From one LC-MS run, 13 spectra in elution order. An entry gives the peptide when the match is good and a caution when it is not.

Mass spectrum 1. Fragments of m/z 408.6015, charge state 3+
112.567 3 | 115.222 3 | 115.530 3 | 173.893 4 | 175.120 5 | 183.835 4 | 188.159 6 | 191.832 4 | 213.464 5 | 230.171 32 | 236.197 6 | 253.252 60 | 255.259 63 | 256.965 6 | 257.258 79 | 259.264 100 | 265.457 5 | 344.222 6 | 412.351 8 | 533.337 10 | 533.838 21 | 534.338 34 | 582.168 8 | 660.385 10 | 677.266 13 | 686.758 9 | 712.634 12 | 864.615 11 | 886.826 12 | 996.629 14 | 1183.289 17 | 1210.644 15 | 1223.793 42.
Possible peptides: no reliable match
Precursor neutral mass: 1222.783 Da

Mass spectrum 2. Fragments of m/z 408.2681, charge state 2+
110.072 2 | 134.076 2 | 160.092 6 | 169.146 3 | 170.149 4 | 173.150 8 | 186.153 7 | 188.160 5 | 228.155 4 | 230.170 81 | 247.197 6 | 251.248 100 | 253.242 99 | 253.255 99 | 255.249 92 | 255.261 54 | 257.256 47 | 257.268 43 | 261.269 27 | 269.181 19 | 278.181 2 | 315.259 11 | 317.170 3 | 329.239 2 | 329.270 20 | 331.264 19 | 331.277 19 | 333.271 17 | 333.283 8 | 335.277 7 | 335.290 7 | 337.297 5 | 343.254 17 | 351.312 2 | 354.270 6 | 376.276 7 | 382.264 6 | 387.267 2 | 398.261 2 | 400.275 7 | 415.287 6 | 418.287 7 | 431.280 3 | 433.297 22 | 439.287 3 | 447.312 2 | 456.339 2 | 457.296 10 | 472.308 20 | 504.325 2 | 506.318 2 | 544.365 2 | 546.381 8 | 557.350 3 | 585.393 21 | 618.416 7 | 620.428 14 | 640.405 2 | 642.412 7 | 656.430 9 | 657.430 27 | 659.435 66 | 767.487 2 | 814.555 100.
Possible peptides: no reliable match
Precursor neutral mass: 814.522 Da

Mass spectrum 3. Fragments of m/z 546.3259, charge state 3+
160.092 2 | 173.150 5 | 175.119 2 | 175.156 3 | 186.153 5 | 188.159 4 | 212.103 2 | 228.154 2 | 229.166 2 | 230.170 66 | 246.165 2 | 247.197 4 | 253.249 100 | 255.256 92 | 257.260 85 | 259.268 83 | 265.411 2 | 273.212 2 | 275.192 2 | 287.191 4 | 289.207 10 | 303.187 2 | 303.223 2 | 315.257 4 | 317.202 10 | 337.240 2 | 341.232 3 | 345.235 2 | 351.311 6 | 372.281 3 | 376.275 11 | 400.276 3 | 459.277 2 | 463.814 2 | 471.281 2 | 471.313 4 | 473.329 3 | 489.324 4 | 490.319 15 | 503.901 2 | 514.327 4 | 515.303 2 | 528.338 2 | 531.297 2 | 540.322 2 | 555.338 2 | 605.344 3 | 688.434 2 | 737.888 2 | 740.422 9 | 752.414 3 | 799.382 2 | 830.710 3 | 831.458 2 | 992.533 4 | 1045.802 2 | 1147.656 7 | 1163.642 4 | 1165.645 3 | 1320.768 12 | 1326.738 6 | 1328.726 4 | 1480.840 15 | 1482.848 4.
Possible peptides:
1. [TMT6plex]-SPNK[TMT6plex]FDNK[TMT6plex]	strong, 90%
Monoisotopic mass: 1635.9553 Da
Cleavages seen: 6 of 7
Precursor neutral mass: 1635.956 Da
Assignments: {"230.170": "tag ion", "289.207": "a1", "317.202": "b1", "376.275": "y1", "490.319": "y2", "540.322": "precursor-18(3+)", "555.338": "y5(2+)", "605.344": "y3", "752.414": "y4", "1147.656": "b6", "1320.768": "y7"}

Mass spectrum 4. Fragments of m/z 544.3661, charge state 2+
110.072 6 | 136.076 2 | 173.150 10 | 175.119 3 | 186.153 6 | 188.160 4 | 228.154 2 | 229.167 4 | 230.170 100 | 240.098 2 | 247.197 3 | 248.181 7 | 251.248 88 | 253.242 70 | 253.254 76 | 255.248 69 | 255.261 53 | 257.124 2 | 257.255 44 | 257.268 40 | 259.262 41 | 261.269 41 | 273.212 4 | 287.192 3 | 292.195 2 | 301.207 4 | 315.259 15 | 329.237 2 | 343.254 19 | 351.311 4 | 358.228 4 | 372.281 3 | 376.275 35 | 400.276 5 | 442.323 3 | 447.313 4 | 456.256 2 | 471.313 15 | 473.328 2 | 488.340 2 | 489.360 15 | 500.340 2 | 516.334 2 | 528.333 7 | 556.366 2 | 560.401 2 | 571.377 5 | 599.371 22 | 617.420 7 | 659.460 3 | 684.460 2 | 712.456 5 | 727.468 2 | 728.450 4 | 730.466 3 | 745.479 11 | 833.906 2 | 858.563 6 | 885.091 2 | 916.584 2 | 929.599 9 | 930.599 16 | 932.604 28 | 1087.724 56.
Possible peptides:
1. [TMT6plex]-VAAGALK[TMT6plex]	moderate, 80%
Precursor neutral mass: 1086.718 Da
Assignments: {"230.170": "tag ion", "329.237": "b1", "372.281": "a2", "376.275": "y1", "400.276": "b2", "471.313": "b3", "489.360": "y2", "500.340": "a4", "528.333": "b4", "560.401": "y3", "571.377": "a5", "599.371": "b5", "617.420": "y4", "684.460": "a6", "712.456": "b6", "1087.724": "precursor"}

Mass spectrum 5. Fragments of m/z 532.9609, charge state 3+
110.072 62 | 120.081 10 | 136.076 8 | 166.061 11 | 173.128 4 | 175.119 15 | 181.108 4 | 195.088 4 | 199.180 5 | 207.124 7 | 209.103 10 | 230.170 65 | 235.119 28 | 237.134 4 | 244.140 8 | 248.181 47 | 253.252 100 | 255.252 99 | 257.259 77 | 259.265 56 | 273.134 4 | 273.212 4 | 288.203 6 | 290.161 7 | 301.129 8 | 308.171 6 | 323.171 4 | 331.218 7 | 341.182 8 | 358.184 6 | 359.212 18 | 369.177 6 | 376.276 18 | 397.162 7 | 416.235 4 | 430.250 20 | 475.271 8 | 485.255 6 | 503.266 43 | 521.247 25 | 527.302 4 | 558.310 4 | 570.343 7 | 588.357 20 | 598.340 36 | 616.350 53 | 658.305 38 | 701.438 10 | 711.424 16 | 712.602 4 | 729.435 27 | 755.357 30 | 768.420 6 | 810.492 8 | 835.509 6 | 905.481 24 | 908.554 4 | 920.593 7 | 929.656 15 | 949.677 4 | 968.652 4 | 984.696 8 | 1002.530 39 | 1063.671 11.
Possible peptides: unassigned
Precursor neutral mass: 1595.861 Da

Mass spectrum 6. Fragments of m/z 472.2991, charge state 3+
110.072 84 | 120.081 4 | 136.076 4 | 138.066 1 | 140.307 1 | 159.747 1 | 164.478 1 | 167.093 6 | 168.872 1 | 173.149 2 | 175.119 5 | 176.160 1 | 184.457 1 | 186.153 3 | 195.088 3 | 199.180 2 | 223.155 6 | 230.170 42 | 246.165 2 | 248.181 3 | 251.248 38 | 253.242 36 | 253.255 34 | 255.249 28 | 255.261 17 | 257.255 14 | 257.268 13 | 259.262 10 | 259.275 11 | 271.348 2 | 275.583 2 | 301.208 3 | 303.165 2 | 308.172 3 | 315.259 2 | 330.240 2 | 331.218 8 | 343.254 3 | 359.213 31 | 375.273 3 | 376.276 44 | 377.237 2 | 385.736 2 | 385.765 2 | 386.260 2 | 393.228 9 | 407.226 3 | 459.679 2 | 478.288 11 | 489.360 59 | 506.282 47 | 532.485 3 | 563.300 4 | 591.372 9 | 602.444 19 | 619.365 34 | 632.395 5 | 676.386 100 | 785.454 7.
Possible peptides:
1. [TMT6plex]-EFLGHIIK[TMT6plex]	strong, 95%
Monoisotopic mass: 1413.8750 Da
Cleavages seen: 7 of 7
Precursor neutral mass: 1413.875 Da
Assignments: {"110.072": "imm. H", "120.081": "imm. F", "167.093": "GH-28 internal", "195.088": "GH internal", "230.170": "tag ion", "308.172": "LGH internal", "331.218": "a1", "359.213": "b1", "376.276": "y1", "407.226": "b5(2+)", "478.288": "a2", "489.360": "y2", "506.282": "b2", "591.372": "a3", "602.444": "y3", "619.365": "b3", "676.386": "b4"}

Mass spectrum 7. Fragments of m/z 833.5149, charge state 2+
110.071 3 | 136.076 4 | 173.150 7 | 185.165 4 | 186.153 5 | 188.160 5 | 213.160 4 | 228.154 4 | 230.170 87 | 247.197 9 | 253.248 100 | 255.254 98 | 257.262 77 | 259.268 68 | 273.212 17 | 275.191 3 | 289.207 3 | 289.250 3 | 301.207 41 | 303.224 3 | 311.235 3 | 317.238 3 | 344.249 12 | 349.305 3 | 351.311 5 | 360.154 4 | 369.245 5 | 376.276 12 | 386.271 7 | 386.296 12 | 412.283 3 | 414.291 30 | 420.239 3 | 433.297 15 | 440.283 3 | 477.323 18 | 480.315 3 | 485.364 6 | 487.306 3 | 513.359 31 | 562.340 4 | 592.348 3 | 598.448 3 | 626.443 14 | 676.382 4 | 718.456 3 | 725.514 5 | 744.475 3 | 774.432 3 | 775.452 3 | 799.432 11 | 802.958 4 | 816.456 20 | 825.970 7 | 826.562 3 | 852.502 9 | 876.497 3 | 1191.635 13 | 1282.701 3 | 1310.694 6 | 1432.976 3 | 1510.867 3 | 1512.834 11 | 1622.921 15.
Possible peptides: unknown
Precursor neutral mass: 1665.015 Da

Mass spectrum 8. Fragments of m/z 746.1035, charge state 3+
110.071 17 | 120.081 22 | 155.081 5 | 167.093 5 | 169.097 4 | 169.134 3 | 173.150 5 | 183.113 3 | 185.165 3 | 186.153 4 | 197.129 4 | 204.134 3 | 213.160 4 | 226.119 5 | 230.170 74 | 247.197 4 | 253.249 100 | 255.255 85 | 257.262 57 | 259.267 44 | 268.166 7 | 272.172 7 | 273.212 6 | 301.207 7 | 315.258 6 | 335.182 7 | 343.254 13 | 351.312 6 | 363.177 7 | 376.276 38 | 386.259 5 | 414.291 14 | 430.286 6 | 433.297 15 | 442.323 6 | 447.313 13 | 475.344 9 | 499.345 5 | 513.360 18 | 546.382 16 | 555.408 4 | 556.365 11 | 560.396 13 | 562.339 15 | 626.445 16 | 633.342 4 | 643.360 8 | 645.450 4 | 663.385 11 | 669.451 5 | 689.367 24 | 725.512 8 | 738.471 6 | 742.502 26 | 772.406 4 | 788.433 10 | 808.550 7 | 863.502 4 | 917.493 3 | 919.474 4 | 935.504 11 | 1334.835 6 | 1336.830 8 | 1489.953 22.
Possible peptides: unassigned
Precursor neutral mass: 2235.289 Da

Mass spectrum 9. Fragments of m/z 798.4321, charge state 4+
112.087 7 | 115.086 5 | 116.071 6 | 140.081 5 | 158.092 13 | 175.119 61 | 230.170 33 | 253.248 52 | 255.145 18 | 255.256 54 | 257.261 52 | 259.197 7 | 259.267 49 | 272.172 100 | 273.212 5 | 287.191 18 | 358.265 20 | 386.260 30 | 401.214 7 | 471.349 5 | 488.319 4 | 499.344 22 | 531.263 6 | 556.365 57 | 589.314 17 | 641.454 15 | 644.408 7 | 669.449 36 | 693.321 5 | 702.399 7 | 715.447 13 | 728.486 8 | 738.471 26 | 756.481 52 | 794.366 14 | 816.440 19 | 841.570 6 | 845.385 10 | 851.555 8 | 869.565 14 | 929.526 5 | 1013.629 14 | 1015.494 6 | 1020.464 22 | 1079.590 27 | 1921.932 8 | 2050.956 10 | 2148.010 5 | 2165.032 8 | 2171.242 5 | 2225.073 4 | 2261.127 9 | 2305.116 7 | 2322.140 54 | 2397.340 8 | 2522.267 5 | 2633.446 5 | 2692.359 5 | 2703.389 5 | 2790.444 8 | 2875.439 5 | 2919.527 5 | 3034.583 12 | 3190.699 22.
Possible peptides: unassigned
Precursor neutral mass: 3189.699 Da

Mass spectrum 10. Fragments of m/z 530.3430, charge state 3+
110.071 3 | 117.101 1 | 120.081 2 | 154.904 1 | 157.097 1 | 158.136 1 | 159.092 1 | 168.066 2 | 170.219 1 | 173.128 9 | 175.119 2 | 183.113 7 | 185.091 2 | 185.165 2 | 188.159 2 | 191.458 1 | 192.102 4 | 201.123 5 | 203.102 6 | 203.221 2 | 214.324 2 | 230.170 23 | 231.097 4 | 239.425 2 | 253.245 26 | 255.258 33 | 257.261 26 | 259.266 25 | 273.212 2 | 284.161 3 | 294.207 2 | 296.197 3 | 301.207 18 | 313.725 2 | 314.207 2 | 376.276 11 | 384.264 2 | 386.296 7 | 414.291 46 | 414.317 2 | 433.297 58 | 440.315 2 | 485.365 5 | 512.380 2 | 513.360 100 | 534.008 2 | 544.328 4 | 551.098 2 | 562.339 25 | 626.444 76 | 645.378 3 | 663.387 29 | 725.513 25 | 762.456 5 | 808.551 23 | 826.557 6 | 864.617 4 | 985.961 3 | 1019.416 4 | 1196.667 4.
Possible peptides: none found
Precursor neutral mass: 1588.007 Da

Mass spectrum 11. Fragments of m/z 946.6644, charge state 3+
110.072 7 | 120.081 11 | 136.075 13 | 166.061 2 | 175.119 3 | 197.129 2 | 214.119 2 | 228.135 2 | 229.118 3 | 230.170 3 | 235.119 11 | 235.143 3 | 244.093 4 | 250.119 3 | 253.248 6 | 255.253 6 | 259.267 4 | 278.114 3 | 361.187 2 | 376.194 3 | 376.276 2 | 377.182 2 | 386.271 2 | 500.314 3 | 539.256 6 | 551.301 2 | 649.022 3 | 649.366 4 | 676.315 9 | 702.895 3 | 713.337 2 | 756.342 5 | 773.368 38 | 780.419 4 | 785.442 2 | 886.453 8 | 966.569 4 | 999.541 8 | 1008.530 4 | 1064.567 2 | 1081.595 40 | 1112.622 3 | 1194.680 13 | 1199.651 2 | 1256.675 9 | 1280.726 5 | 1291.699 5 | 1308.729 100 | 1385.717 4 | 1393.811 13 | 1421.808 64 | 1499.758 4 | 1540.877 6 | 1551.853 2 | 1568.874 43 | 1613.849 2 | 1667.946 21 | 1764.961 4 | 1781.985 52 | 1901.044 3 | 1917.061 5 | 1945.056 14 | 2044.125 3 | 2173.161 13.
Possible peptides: none found
Precursor neutral mass: 2836.971 Da

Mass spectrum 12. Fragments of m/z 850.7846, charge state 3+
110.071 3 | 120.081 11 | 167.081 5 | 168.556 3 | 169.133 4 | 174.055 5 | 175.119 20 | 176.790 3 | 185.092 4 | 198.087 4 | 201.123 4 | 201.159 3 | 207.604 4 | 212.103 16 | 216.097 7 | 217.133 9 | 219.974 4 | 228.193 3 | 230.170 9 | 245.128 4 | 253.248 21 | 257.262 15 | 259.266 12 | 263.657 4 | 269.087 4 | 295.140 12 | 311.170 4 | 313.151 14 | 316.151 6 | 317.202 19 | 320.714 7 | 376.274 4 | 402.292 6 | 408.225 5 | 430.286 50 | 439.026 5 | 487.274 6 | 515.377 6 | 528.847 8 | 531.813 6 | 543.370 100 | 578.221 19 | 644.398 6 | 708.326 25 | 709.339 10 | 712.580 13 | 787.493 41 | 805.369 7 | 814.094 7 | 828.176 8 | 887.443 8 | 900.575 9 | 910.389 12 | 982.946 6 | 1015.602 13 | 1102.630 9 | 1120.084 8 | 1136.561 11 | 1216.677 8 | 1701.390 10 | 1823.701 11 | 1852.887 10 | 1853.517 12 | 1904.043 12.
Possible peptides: unidentified
Precursor neutral mass: 2549.332 Da

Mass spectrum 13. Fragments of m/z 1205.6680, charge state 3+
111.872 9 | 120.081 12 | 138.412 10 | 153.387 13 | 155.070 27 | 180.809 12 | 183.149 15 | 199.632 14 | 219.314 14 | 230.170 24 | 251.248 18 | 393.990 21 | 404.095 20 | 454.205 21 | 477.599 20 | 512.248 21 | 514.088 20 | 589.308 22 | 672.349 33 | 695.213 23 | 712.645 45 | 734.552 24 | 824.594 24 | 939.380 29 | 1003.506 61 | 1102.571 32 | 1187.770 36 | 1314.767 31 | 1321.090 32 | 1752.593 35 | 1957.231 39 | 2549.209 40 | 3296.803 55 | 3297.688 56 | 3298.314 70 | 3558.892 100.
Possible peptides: unassigned
Precursor neutral mass: 3613.982 Da

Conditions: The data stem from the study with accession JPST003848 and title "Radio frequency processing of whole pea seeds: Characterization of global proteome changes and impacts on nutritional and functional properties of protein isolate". The biological material was derived from Lathyrus oleraceus subsp. oleraceus. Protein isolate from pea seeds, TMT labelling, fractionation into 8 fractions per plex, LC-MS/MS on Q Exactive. Experimental condition: material: seed protein isolate. The digest was prepared with trypsin. The mass spectrometer was Q Exactive.